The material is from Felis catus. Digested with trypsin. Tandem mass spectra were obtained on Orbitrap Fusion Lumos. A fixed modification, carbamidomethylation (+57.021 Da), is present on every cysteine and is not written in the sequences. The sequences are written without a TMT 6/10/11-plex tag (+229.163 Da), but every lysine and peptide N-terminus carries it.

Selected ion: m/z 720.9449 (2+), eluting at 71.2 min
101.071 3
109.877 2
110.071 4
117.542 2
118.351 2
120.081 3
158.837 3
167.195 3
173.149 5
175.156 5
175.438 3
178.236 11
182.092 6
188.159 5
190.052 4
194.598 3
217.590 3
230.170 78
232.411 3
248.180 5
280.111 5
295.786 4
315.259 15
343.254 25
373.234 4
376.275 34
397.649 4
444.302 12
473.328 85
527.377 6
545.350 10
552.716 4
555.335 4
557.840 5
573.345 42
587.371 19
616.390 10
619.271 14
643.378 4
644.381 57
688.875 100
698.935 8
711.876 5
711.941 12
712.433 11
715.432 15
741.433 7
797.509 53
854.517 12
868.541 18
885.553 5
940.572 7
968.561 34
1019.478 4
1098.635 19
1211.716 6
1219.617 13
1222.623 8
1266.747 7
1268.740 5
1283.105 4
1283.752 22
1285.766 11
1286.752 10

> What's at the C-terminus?
K, that is, lysine.

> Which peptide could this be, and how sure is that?
LTEAPLNPK, probability 99%

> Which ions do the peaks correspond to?
230.170 is tag ion, 315.259 is a1, 343.254 is b1, 376.275 is y1, 444.302 is b2, 473.328 is y2, 545.350 is a3, 555.335 is b3-H2O, 573.345 is b3, 587.371 is y3, 616.390 is a4, 644.381 is b4, 711.941 is parent-H2O^2, 712.433 is parent-NH3^2, 741.433 is b5, 797.509 is y5, 854.517 is b6, 868.541 is y6, 940.572 is a7, 968.561 is b7, 1098.635 is y8

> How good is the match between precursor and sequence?
We calculate m/z 720.9450, so the error is -0.1 ppm.